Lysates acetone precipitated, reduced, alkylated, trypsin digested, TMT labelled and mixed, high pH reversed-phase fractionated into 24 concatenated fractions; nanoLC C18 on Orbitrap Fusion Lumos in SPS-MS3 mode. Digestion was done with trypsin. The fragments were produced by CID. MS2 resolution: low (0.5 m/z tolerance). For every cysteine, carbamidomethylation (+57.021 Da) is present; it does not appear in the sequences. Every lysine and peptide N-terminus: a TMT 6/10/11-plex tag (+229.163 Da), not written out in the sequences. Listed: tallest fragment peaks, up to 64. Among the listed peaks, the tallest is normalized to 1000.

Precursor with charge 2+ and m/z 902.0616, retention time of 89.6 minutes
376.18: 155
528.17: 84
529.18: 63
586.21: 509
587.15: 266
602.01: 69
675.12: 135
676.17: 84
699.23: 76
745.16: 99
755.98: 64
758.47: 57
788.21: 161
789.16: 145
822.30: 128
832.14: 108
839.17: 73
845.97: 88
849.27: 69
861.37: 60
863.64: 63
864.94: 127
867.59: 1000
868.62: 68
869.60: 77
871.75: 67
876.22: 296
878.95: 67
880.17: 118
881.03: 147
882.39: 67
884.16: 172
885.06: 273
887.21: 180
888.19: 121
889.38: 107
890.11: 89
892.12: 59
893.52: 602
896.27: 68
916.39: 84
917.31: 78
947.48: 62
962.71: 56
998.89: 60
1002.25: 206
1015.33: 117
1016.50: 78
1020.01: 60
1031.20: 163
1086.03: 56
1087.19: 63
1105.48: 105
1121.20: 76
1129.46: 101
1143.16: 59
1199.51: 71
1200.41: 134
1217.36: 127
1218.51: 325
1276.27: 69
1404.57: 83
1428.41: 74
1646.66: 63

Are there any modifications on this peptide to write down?
None to report.

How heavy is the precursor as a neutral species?
Mass (neutral) 1802.109 Da, computed as (m/z − 1.00728) × 2.

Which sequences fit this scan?
GLQFIQSTLPLK - very high, 99%

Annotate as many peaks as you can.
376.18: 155 y(1)
528.17: 84 b(3)
529.18: 63 ?
586.21: 509 y(3)
587.15: 266 ?
602.01: 69 ?
675.12: 135 b(4)
676.17: 84 ?
699.23: 76 y(4)
745.16: 99 ?
755.98: 64 ?
758.47: 57 ?
788.21: 161 b(5)
789.16: 145 ?
822.30: 128 ?
832.14: 108 ?
839.17: 73 ?
845.97: 88 ?
849.27: 69 ?
861.37: 60 ?
863.64: 63 ?
864.94: 127 ?
867.59: 1000 ?
868.62: 68 ?
869.60: 77 ?
871.75: 67 ?
876.22: 296 ?
878.95: 67 ?
880.17: 118 ?
881.03: 147 ?
882.39: 67 ?
884.16: 172 ?
885.06: 273 ?
887.21: 180 y(6)
888.19: 121 y(6) M+1
889.38: 107 ?
890.11: 89 ?
892.12: 59 ?
893.52: 602 ?
896.27: 68 ?
916.39: 84 b(6)
917.31: 78 ?
947.48: 62 ?
962.71: 56 ?
998.89: 60 ?
1002.25: 206 ?
1015.33: 117 y(7)
1016.50: 78 y(7) M+1
1020.01: 60 ?
1031.20: 163 ?
1086.03: 56 ?
1087.19: 63 ?
1105.48: 105 ?
1121.20: 76 ?
1129.46: 101 ?
1143.16: 59 ?
1199.51: 71 b(9)-H2O
1200.41: 134 b(9)-NH3
1217.36: 127 b(9)
1218.51: 325 ?
1276.27: 69 ?
1404.57: 83 ?
1428.41: 74 ?
1646.66: 63 ?

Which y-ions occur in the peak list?
y1, y3, y4, y6 and y7.